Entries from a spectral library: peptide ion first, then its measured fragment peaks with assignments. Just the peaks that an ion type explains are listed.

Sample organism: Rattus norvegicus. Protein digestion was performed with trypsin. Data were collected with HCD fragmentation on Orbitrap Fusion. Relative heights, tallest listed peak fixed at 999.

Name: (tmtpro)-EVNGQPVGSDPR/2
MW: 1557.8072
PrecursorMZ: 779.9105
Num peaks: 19
158.092 13 y1-NH3
175.119 132 y1
254.161 32 y2-H2O
255.145 69 y2-NH3
272.172 999 y2
305.214 24 intact tag
406.262 26 a1
434.257 140 b1
456.209 36 internal PVGSD
505.330 13 a2
533.325 37 b2
647.368 32 b3
704.390 27 b4
727.373 15 y7
804.453 35 a5
832.448 112 b5
1028.570 14 b7
1270.623 10 b10-NH3
1287.649 44 b10
Probability: 99%

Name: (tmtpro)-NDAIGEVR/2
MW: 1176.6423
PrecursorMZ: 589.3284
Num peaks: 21
158.092 141 y1-NH3
175.119 733 y1
187.071 64 internal DA
257.161 159 y2-NH3
274.187 999 y2
286.139 49 internal GEV
300.155 49 internal DAI
305.214 74 intact tag
419.257 49 b1
443.225 68 y4-NH3
460.251 92 y4
534.284 344 b2
573.335 61 y5
605.321 423 b3
627.346 48 y6-NH3
644.372 923 y6
718.405 152 b4
759.399 77 y7
775.426 149 b5
876.473 64 a6
904.469 254 b6
Probability: 99%

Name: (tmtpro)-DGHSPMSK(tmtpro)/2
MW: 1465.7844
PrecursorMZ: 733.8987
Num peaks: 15
305.215 245 intact tag
420.241 415 b1
451.320 379 y1
477.263 234 b2
538.352 277 y2
586.327 342 a3
614.321 527 b3
673.359 284 a4
683.344 172 b4-H2O
701.353 535 b4
724.893 201 p-H2O++
766.445 999 y4
853.476 395 y5
929.447 132 b6
1047.558 202 y7
Probability: 99%

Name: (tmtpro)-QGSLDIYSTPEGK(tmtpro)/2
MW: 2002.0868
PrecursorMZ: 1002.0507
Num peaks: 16
305.214 820 intact tag
433.273 476 b1
451.320 479 y1
508.341 525 y2
577.326 209 b3
690.411 155 b4
734.436 999 y4
805.436 560 b5
806.440 581 b5 13C
835.486 145 y5
918.521 359 b6
922.515 215 y6
1081.585 183 b7
1085.578 126 y7
1086.584 132 y7 13C
1150.612 116 b8-H2O
Probability: 99%

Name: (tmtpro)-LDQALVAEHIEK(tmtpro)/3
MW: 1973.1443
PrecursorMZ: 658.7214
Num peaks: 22
223.155 193 internal HI-CO
251.150 140 internal HI
267.109 164 internal EH
305.214 450 intact tag
338.146 132 internal AEH
390.303 206 a1
415.756 237 y4++
418.298 296 b1
451.320 990 y1
533.325 319 b2
562.352 156 y2-H2O
580.362 957 y2
641.359 148 b9++
661.384 359 b3
693.446 555 y3
732.421 999 b4
830.505 215 y4
845.505 670 b5
944.574 267 b6
1015.611 203 b7
1030.585 152 y6
1144.653 269 b8
Probability: 99%